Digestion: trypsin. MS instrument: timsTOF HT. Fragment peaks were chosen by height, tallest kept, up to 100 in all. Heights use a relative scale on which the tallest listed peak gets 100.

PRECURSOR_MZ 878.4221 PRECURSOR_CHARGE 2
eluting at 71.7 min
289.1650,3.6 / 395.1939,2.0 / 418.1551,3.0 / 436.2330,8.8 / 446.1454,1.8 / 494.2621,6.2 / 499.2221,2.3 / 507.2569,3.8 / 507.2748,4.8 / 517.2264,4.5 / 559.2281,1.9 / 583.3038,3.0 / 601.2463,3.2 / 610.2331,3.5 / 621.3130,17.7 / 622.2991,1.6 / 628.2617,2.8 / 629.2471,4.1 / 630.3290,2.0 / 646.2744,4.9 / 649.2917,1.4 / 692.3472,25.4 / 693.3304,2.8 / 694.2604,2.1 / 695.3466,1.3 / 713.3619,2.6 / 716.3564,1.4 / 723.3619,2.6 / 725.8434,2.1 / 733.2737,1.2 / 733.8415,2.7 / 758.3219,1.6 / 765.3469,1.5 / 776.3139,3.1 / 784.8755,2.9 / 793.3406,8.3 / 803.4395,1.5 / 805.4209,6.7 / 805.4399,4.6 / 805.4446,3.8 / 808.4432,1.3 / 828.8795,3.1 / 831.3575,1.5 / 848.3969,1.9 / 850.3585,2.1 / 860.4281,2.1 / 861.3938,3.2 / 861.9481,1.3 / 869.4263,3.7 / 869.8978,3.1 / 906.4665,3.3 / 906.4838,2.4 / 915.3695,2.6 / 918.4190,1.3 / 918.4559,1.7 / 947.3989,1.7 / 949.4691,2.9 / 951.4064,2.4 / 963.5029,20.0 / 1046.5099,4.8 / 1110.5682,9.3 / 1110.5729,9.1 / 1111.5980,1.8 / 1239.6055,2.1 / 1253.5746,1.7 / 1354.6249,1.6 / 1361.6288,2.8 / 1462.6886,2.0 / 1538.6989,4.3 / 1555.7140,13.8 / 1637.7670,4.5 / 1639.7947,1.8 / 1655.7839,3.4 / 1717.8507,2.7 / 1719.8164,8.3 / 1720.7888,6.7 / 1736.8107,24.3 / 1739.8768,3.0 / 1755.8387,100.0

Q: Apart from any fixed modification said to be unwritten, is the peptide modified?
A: No, none to report.

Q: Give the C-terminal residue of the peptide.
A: R, that is, arginine.

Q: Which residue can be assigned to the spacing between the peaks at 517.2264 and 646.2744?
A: The interval measures 129.0480 and matches glutamate (E), residue mass 129.0426.

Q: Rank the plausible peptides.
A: VTSNDEFGTLANAFNR - almost certain, 99%

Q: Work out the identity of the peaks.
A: y2 at 289.1650, internal TSND at 418.1551, y3 at 436.2330, b5-H2O at 499.2221, y4 at 507.2748, b5 at 517.2264, y5 at 621.3130, b6-H2O at 628.2617, b6-NH3 at 629.2471, b6 at 646.2744, y6 at 692.3472, y13-H2O++ at 725.8434, a7 at 765.3469, b7-NH3 at 776.3139, b7 at 793.3406, y7 at 805.4399, y15++ at 828.8795, b8 at 850.3585, parent-H2O++ at 869.4263, parent-NH3++ at 869.8978, y8 at 906.4838, b9 at 951.4064, y9 at 963.5029, y10 at 1110.5682, y11 at 1239.6055, y12 at 1354.6249, y14-NH3 at 1538.6989, y14 at 1555.7140, parent at 1755.8387

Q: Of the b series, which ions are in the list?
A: b5, b6, b7, b8 and b9.

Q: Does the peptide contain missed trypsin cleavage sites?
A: There are none.

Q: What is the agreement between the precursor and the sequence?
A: Error in ppm: +4.1 (calculated m/z 878.4185).